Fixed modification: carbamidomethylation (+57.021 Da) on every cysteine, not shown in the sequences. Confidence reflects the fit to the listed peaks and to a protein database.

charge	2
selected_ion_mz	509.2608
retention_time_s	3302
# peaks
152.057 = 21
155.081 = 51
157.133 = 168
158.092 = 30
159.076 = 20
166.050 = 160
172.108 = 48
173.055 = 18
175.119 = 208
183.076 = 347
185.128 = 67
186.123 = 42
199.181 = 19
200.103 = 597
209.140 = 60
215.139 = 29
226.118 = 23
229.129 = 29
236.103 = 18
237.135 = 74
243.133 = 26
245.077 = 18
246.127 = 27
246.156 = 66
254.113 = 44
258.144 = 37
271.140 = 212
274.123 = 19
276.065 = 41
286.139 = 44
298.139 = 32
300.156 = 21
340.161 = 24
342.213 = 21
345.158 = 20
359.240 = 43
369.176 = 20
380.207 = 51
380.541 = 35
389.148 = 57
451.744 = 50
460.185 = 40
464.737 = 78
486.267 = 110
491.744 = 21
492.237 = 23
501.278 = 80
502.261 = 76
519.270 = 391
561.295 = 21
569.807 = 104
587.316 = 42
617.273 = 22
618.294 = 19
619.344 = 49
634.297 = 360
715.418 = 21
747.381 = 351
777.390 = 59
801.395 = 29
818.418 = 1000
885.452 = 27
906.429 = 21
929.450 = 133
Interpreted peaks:
- 157.133: internal AL-CO
- 158.092: y1-NH3+
- 172.108: a2+
- 175.119: y1+
- 183.076: b2-NH3+
- 185.128: internal AL
- 200.103: b2+
- 229.129: y2-NH3+
- 246.127: internal CL-CO
- 246.156: y2+
- 254.113: b3-NH3+
- 271.140: b3+
- 274.123: internal CL
- 276.065: internal DC
- 300.156: internal ALD
- 342.213: y3-NH3+
- 345.158: internal CLA
- 359.240: y3+
- 389.148: internal LDC
- 460.185: internal ALDC
- 464.737: y8-H2O++
- 519.270: y4+
- 617.273: y5-NH3+
- 634.297: y5+
- 747.381: y6+
- 801.395: y7-NH3+
- 818.418: y7+
- 929.450: y8-NH3+
Proposed peptide: AQALDCLAR
Chance of being right: 99%
Other candidates: n/a
Mods: only the fixed ones
Elemental formula: C41H72N14O14S
Precursor error: -0.3 ppm
Source protein: Manganese ABC transporter, ATP-binding protein (sitB, Q5LN47)
Protein positions: 133-141
Protein's organism: Ruegeria pomeroyi
Observed mass: 1016.507 Da
Residues the ladder does not order: A1-Q2

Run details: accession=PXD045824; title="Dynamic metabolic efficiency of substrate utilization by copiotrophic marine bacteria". Organisms in this study: Alteromonas macleodii and Ruegeria pomeroyi DSS-3. Experimental condition: strain: DSS-3; material: cells; medium: glucose + acetate. Proteolysis was carried out with trypsin. The instrument was Orbitrap Fusion.